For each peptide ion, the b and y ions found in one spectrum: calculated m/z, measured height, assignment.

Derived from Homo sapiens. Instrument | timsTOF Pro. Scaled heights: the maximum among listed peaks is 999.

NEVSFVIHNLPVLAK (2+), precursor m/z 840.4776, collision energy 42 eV
218.150  255 "y2+"
244.093  721 "b2+"
331.234  713 "y3+"
343.161  795 "b3+"
430.193  509 "b4+"
430.302  372 "y4+"
527.355  999 "y5+"
577.262  243 "b5+"
640.439  333 "y6+"
676.330  396 "b6+"
754.482  388 "y7+"
789.414  611 "b7+"
891.541  799 "y8+"
926.473  184 "b8+"
1004.625  725 "y9+"
1040.516  490 "b9+"
1103.693  176 "y10+"
1153.600  411 "b10+"
1250.762  153 "y11+"
1337.794  525 "y12+"
1349.721  118 "b12+"
1436.862  102 "y13+"
1462.805  39 "b13+"
1533.842  94 "b14+"

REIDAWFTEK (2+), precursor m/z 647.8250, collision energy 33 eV
276.155  346 "y2+"
377.203  800 "y3+"
399.235  455 "b3+"
514.262  730 "b4+"
524.271  762 "y4+"
585.299  743 "b5+"
710.351  160 "y5+"
771.378  999 "b6+"
781.388  301 "y6+"
918.447  621 "b7+"
1019.495  275 "b8+"
1138.542  70 "y9+"
1148.537  186 "b9+"

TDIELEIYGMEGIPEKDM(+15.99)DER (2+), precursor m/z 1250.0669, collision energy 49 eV
304.162  354 "y2+"
572.293  999 "b5+"
701.335  557 "b6+"
814.419  303 "b7+"
977.483  544 "b8+"
1035.441  126 "y8+"
1294.587  506 "b11+"

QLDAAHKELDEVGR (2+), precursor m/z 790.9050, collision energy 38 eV
242.150  211 "b2+"
357.177  164 "b3+"
428.214  151 "b4+"
499.251  161 "b5+"
636.310  747 "b6+"
817.405  199 "y7+"
945.500  999 "y8+"
1006.532  69 "b9+"
1082.559  353 "y9+"
1153.596  211 "y10+"
1339.660  120 "y12+"
1406.691  32 "b13+"
1452.744  170 "y13+"

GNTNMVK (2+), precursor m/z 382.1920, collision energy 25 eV
246.181  533 "y2+"
273.119  619 "b3+"
377.222  999 "y3+"
518.203  105 "b5+"
592.312  742 "y5+"
706.355  599 "y6+"

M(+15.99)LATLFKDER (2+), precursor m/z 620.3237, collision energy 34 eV
261.127  656 "b2+"
304.162  939 "y2+"
332.164  464 "b3+"
419.188  596 "y3+"
433.212  999 "b4+"
547.283  434 "y4+"
693.364  262 "b6+"
694.352  424 "y5+"
807.436  333 "y6+"
908.484  353 "y7+"
936.486  111 "b8+"
979.521  726 "y8+"
1092.605  121 "y9+"

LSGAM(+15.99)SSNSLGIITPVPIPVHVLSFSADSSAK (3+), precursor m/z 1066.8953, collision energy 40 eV
392.214  847 "y4+"
476.217  936 "b5+"
650.281  481 "b7+"
722.875  835 "y14++"
779.417  341 "y15++"
827.944  822 "y16++"
926.004  519 "y18++"
964.440  278 "b10+"
976.528  999 "y19++"
1033.070  999 "y20++"
1174.665  999 "y23++"
1247.630  531 "b13+"
1362.234  607 "y27++"
1444.743  721 "y14+"
1544.799  316 "b16+"

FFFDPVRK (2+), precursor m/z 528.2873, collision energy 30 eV
295.144  378 "b2+"
303.214  136 "y2+"
402.282  232 "y3+"
499.335  999 "y4+"
557.239  37 "b4+"
614.362  378 "y5+"
761.430  554 "y6+"
908.499  234 "y7+"

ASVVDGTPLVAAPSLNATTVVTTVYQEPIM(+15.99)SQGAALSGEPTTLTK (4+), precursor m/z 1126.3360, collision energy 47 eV
357.213  530 "b4+"
361.245  592 "y3+"
472.240  999 "b5+"
630.309  801 "b7+"
660.393  950 "y6+"
840.446  506 "b9+"
846.457  542 "y8+"
909.469  123 "y18++"
933.489  493 "y9+"
939.515  826 "b10+"
1010.552  370 "b11+"
1038.020  617 "y20++"
1081.589  271 "b12+"
1117.610  136 "y11+"
1119.552  777 "y21++"
1245.668  555 "y13+"
1373.727  308 "y14+"